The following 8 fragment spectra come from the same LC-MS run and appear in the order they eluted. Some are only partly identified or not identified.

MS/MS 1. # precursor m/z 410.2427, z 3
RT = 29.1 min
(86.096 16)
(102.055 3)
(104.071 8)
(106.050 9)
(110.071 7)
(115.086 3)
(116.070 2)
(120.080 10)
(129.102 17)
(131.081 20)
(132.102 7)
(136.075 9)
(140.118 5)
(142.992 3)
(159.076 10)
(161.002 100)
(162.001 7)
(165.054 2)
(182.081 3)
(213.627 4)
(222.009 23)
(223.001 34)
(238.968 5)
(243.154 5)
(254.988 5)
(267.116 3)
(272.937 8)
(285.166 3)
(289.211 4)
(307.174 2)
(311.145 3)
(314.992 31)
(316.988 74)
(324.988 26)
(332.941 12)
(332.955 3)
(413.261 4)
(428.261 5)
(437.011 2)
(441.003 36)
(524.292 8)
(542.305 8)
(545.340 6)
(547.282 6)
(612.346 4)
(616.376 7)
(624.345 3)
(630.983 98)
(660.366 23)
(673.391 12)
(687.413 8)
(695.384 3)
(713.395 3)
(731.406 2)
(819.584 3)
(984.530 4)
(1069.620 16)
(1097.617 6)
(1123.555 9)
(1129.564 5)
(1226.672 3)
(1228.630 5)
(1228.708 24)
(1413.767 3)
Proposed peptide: RQKEAASRGIL - probable
Precursor mass error: +1.2 ppm
Intensity explained: 15%
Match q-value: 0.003
Source protein: Small VCP/p97-interacting protein (SVIP, Q8NHG7)
Residues: 32-42
Protein's organism: Homo sapiens
Order taken from the database: R1-Q2, S7-G9
Peak annotations:
imm L/I	86.096
imm E	102.055
y1	132.102
b2	285.166
b5 2+	307.174
b3	413.261
b4-H2O	524.292
b4	542.305
y5	545.340
y6	616.376
y7	687.413
b9	984.530
a10	1069.620
b10	1097.617
p	1228.708

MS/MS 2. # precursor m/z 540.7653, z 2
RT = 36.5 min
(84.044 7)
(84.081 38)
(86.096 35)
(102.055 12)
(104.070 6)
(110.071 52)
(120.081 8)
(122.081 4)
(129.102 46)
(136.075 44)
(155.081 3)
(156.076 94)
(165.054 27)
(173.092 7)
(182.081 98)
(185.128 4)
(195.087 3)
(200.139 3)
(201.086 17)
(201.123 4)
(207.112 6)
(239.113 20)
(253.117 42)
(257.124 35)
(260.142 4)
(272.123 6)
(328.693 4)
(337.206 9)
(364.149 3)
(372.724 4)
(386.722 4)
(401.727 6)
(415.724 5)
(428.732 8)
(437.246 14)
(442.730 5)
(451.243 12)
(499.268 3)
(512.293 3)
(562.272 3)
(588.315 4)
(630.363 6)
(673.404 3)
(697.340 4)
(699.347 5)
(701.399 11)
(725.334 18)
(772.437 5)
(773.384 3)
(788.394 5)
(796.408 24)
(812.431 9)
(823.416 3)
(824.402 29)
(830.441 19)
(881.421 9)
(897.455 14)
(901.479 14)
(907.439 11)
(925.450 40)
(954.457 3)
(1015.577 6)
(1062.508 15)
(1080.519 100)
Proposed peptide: RNFGSYVTH - likely
Peak annotations:
imm H	110.071
imm F	120.081
imm Y	136.075
y1	156.076
y2-H2O	239.113
y2	257.124
b5	562.272
a6	697.340
b6	725.334
a7	796.408
b7	824.402
a8	897.455
b8-H2O	907.439
b8	925.450
p	1080.519

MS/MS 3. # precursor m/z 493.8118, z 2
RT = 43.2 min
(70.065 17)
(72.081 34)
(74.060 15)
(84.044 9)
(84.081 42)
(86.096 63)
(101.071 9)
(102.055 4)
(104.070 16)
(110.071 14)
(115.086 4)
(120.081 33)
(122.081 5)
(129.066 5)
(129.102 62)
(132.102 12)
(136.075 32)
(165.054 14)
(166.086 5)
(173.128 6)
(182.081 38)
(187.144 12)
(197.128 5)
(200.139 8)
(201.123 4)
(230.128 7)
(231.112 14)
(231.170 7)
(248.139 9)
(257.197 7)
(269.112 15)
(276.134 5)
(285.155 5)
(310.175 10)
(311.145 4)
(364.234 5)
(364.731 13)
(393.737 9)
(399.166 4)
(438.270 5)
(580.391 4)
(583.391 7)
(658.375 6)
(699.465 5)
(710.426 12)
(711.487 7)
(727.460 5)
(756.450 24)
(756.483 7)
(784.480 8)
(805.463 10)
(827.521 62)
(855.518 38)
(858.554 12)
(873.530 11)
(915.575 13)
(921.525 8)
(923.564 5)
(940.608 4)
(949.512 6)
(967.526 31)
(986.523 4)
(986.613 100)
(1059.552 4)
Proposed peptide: AGFKRPVVL - probable
Precursor mass error: +1.8 ppm
Intensity explained: 51%
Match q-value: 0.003
Source protein: Tight junction protein 2 (TJP2, Q9UDY2)
Residues: 727-735
Protein's organism: Homo sapiens
Order taken from the database: R5-V7
Peak annotations:
imm P	70.065
imm V	72.081
imm K-NH3	84.081
imm L/I	86.096
a2	101.071
imm F	120.081
b2	129.066
y1	132.102
y2	231.170
a3	248.139
b3	276.134
y5	583.391
y6	711.487
b7	756.450
a8	827.521
b8	855.518
y7	858.554
y8	915.575
p	986.613

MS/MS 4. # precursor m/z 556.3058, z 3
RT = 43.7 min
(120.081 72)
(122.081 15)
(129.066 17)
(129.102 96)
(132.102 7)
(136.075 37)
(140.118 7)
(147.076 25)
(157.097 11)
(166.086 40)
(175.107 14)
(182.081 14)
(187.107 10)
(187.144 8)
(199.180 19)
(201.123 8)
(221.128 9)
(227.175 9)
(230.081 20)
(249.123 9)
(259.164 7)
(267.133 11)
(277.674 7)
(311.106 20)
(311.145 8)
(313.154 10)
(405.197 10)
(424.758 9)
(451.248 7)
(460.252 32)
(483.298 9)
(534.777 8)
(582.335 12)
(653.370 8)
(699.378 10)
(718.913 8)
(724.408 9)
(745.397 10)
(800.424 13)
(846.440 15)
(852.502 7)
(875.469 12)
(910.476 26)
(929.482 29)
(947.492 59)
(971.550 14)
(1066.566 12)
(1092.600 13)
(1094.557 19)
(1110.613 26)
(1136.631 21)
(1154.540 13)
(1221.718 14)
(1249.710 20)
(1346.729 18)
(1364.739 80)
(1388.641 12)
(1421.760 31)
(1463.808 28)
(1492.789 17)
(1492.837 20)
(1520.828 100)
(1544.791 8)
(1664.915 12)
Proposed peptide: APRSGLAAKHFIDVGAG - confident
Precursor mass error: +0.3 ppm
Intensity explained: 37%
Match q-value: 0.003
Source protein: Deoxyuridine 5'-triphosphate nucleotidohydrolase, mitochondrial (DUT, P33316)
Residues: 171-187
Protein's organism: Homo sapiens
Order taken from the database: A1-L6, H10-F11, A16-G17
Peak annotations:
imm F	120.081
y2-H2O	129.066
y2	147.076
y11-NH3 2+	534.777
b6	582.335
b7	653.370
b8	724.408
b9	852.502
b10-H2O	971.550
b11	1136.631
a12	1221.718
b12	1249.710
b13-H2O	1346.729
b13	1364.739
b14	1463.808
a15	1492.837
b15	1520.828

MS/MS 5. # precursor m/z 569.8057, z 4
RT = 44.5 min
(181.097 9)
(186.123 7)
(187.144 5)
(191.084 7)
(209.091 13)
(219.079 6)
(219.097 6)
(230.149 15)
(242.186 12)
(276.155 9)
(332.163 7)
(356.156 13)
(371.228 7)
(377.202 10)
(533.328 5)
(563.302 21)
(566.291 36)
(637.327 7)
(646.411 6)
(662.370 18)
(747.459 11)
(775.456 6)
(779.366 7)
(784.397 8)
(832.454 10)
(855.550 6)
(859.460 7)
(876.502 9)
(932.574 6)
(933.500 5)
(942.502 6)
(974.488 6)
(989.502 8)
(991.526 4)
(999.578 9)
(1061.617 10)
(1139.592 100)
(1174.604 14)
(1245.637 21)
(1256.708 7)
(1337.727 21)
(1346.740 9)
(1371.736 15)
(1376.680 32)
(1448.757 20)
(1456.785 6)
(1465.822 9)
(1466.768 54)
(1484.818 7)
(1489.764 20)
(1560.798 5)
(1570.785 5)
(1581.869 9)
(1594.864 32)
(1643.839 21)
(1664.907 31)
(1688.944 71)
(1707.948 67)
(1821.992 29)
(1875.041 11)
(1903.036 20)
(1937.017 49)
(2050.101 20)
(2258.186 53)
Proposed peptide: EPIDERGPIKTKQFAPIHAE - probable
Precursor mass error: -1.0 ppm
Intensity explained: 20%
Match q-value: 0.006
Source protein: ATP synthase F(1) complex subunit beta, mitochondrial (ATP5F1B, P06576)
Residues: 150-169
Protein's organism: Homo sapiens
Order taken from the database: E1-P2, E5-Q13, P16-I17, A19-E20
Peak annotations:
b2-H2O	209.091
y2	219.097
y3	356.156
y5	566.291
y6	637.327
b7-H2O	779.366
y7	784.397
b9-H2O	989.502
b12-H2O	1346.740
y16	1821.992
b17-H2O	1903.036
y17	1937.017
y18	2050.101

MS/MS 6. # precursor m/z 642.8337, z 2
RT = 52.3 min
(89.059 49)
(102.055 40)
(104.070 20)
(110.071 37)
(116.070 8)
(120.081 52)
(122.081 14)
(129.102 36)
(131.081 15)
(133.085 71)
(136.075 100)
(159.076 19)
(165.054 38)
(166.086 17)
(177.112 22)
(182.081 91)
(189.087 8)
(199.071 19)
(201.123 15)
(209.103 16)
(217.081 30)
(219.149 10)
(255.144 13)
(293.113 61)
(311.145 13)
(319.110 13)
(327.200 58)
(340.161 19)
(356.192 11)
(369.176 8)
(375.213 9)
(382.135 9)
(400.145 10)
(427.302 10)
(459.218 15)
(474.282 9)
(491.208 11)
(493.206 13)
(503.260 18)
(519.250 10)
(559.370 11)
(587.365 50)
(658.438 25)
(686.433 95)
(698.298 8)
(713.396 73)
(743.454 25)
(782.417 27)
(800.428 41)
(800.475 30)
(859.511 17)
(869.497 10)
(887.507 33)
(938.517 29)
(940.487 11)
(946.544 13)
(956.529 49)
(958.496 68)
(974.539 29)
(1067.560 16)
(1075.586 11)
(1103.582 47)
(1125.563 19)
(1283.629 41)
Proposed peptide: FARVIVGGSSEY - confident
Precursor mass error: +1.4 ppm
Intensity explained: 48%
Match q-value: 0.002
Source protein: Structural maintenance of chromosomes protein 1A (SMC1A, Q14683)
Residues: 94-105
Protein's organism: Homo sapiens
Order taken from the database: F1-R3
Peak annotations:
imm E	102.055
imm F	120.081
imm Y	136.075
y1	182.081
y2-H2O	293.113
int(IVGG)	327.200
b3	375.213
b4	474.282
a5	559.370
b5	587.365
a6	658.438
b6	686.433
y7	698.298
b7	743.454
b8	800.475
a9	859.511
b9-H2O	869.497
b9	887.507
a10	946.544
b10-H2O	956.529
b10	974.539
a11	1075.586
b11	1103.582

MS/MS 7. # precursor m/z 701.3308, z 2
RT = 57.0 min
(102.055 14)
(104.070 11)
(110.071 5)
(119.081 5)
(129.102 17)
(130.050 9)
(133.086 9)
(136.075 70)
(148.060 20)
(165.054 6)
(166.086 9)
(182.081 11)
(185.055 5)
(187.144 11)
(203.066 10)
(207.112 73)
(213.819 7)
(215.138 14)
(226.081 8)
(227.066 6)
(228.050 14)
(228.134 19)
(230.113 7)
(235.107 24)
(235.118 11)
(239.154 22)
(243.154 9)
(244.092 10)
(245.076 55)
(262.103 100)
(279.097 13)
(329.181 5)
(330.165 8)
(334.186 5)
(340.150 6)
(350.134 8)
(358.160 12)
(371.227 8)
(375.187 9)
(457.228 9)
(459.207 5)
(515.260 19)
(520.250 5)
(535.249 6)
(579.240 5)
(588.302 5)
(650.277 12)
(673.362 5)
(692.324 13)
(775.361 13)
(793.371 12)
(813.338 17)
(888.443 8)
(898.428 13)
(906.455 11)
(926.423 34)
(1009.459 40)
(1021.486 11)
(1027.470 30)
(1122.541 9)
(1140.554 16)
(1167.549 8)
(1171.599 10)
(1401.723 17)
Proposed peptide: AYDGKDYLTLNE - confident
Precursor mass error: +0.8 ppm
Intensity explained: 67%
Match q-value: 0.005
Source protein: HLA class I histocompatibility antigen, alpha chain E (HLA-E, P13747)
Residues: 138-149
Protein's organism: Homo sapiens
Order taken from the database: A1-Y2, G4-K5
Peak annotations:
imm E	102.055
y1-H2O	130.050
imm Y	136.075
y1	148.060
int(LT-CO)	187.144
a2	207.112
int(LT)	215.138
int(LN)	228.134
b2	235.107
y2-H2O	244.092
y2-NH3	245.076
y2	262.103
int(YD)	279.097
int(TLN)	329.181
b3	350.134
y3-NH3	358.160
y3	375.187
y4-NH3	459.207
b5	535.249
b6	650.277
p-H2O 2+	692.324
b7	813.338
a8	898.428
b8	926.423
b9-H2O	1009.459
b9	1027.470
b10-H2O	1122.541
b10	1140.554
y10	1167.549

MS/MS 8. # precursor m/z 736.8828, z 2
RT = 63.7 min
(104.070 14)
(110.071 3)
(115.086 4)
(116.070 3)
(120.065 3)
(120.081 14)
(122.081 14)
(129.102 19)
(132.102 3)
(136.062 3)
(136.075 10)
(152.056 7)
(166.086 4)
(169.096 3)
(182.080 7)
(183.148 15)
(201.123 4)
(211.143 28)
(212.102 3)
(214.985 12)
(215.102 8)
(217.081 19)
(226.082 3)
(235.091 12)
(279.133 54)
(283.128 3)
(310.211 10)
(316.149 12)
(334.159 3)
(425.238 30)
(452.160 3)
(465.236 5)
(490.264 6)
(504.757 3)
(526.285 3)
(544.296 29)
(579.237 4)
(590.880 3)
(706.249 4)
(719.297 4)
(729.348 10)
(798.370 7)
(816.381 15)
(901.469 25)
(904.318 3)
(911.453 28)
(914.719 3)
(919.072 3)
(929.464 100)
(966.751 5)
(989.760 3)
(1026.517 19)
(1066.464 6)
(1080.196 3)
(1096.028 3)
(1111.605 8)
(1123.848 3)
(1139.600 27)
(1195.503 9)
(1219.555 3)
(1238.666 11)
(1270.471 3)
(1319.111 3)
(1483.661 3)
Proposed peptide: RETNLDSLPLVDT - confident
Precursor mass error: -0.5 ppm
Intensity explained: 63%
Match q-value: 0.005
Source protein: Vimentin (VIM, P08670)
Residues: 424-436
Protein's organism: Homo sapiens
Order taken from the database: R1-D6
Peak annotations:
y1	120.065
int(LP-CO)	183.148
int(SL)	201.123
int(LP)	211.143
int(VD)	215.102
y2-H2O	217.081
y2	235.091
int(PLV)	310.211
y3-H2O	316.149
y3	334.159
int(PLVD)	425.238
b8 2+	465.236
b9-H2O 2+	504.757
y5-H2O	526.285
y5	544.296
b6	729.348
b7-H2O	798.370
b7	816.381
a8	901.469
b8-H2O	911.453
b8	929.464
b9	1026.517
a10	1111.605
b10	1139.600
b11	1238.666

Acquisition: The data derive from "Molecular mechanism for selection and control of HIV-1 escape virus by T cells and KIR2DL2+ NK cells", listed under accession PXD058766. Species listed for the study: Homo sapiens and Human immunodeficiency virus 1. Conditions of this sample: strain: CD4.221-C*12:02; material: B lymphoblastoid cells; treatment: HIV-1 NL4-3 infection; genotype: virus wild type; time: 3 days post infection; extract: HLA class I peptides (W6/32 immunoprecipitation); fraction: odd fraction pool. Digestion protocol: none (no protease). The peptides were measured on Q Exactive HF.